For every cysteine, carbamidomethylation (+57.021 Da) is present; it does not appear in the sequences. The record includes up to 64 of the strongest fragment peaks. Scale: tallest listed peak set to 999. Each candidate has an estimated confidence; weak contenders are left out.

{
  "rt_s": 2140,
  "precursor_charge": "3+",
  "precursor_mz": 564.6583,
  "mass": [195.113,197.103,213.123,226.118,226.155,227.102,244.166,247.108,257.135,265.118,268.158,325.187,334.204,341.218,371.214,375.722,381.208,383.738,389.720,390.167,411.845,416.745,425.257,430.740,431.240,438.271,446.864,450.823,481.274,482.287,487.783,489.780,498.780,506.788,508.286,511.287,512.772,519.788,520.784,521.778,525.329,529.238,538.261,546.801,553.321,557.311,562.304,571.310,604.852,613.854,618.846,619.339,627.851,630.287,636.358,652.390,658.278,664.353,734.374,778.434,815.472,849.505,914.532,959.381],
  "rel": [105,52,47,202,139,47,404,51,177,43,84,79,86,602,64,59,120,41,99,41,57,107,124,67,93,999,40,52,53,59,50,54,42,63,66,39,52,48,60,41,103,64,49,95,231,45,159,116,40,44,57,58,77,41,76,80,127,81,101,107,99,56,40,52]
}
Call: [Carbamyl]-GRPKAPQVYTIPPPK (confidence 85%); else another sequence or form (confidence 15%)
Elemental formula: C78H126N22O20 | Matched intensity: 65% | Order taken from the database: G1-R2, P3-K4, P6-Q7, P14-K15
Identified fragments: 195.113 = internal PP; 226.118 = internal PQ; 226.155 = y2-H2O; 244.166 = y2; 247.108 = internal YT-H2O; 257.135 = b2; 265.118 = internal YT; 268.158 = b5-H2O++; 325.187 = internal PQV; 341.218 = y3; 381.208 = b7-NH3++; 389.720 = b7++; 430.740 = b8-NH3++; 438.271 = y4; 482.287 = b4; 520.784 = b9++; 525.329 = a5; 553.321 = b5; 562.304 = b10-H2O++; 571.310 = b10++; 618.846 = b11-H2O++; 619.339 = b11-NH3++; 627.851 = b11++; 778.434 = b7; 815.472 = y7; 914.532 = y8

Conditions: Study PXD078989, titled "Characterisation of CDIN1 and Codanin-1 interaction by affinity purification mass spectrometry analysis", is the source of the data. The sample analysed here came from Homo sapiens. Recorded for this sample: strain: HUDEP-2. Protease: trypsin. For these measurements the instrument was Q Exactive and fragmentation was done by HCD.